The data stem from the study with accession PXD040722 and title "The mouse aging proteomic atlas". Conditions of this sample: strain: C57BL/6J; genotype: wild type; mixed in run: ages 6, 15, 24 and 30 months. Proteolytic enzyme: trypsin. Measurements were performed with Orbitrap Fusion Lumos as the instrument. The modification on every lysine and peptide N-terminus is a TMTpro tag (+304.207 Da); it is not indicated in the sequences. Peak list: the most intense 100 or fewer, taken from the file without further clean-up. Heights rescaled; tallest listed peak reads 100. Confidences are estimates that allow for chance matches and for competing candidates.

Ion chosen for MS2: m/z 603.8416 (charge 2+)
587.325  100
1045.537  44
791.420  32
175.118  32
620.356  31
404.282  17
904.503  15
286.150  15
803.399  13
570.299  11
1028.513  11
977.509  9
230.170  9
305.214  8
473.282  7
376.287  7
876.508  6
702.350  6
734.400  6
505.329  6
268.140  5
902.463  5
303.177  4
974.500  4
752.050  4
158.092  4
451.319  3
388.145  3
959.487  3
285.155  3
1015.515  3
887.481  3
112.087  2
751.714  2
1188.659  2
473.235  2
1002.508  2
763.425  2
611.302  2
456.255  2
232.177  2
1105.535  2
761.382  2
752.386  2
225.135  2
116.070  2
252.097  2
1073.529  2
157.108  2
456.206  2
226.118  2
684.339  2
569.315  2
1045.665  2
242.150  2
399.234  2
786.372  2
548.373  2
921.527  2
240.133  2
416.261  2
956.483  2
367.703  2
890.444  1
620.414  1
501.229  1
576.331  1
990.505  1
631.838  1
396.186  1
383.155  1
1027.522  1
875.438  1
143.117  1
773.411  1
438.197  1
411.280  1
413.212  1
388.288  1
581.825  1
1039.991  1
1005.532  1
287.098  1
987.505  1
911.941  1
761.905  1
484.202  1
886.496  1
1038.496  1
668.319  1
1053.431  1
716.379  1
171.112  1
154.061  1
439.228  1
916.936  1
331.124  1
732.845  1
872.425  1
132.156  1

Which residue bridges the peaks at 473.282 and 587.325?
With a residue mass of 114.043, asparagine (N) matches the gap of 114.043.

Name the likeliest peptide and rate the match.
VTDNGLQR
Confidence: 99%

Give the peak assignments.
112.09 = imm(R-NH3) | 143.12 = int GL-CO | 157.11 = y1-H2O | 158.09 = y1-NH3 | 171.11 = int GL | 175.12 = y1 | 242.15 = int LQ | 285.16 = int NGL | 286.15 = y2-NH3 | 287.10 = int DNG | 303.18 = y2 | 305.21 = intact tag | 331.12 = int TDN | 376.29 = a1 | 388.15 = int TDNG | 399.23 = y3-NH3 | 404.28 = b1 | 413.21 = int NGLQ | 416.26 = y3 | 456.26 = y4-NH3 | 473.28 = y4 | 505.33 = b2 | 570.30 = y5-NH3 | 587.33 = y5 | 620.36 = b3 | 684.34 = y6-H2O | 702.35 = y6 | 734.40 = b4 | 763.43 = a5 | 773.41 = b5-H2O | 786.37 = y7-NH3 | 791.42 = b5 | 803.40 = y7 | 876.51 = a6 | 886.50 = b6-H2O | 887.48 = b6-NH3 | 904.50 = b6